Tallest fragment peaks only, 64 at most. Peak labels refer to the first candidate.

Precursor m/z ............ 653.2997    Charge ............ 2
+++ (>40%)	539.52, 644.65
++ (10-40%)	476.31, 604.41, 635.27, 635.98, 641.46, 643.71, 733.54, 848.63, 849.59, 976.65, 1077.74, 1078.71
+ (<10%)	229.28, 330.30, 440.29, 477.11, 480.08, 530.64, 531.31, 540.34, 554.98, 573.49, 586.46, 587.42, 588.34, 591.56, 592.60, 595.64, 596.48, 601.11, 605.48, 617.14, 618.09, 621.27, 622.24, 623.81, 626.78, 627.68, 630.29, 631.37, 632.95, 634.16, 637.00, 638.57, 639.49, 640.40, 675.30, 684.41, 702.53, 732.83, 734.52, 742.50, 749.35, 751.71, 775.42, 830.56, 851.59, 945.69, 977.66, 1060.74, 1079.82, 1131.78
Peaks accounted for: 476.31 y4, 604.41 y5 +Q, 733.54 y6 +E, 848.63 y7 +D, 976.65 y8 +Q, 1077.74 y9 +T, 539.52 y9²⁺, 229.28 b2 +DL, 330.30 b3 +T, 573.49 b5 +QD, 702.53 b6 +E, 945.69 b8 +QD, 1131.78 b10 +SV, 586.46 y5-H2O, 440.29 b4-H2O, 684.41 b6-H2O, 644.65 precursor-H2O²⁺, 477.11 y4+i, 734.52 y6+i, 849.59 y7+i, 977.66 y8+i, 1078.71 y9+i
Best candidate: DLTQDEQDSVR (prob. 99%)
Molecular formula: C51H84N16O24
Monoisotopic mass: 1304.5844 Da
Explained intensity: 57%
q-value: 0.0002
Measured neutral mass: 1304.585 Da
Order taken from the database: D1-L2, S9-V10

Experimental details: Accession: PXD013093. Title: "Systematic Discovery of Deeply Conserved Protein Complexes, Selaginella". The analysed material came from Selaginella moellendorffii. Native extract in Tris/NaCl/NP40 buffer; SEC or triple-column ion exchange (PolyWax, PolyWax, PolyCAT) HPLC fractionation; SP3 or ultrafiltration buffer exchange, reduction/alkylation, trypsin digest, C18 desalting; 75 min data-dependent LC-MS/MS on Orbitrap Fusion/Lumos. Sample conditions: run type: fraction series; material: green tissue; extract: native protein extract, size exclusion chromatography; fraction: SEC fraction 06. Protease used: trypsin. Spectra from Orbitrap Fusion Lumos. The fragment scans are low resolution (about ±0.5 m/z).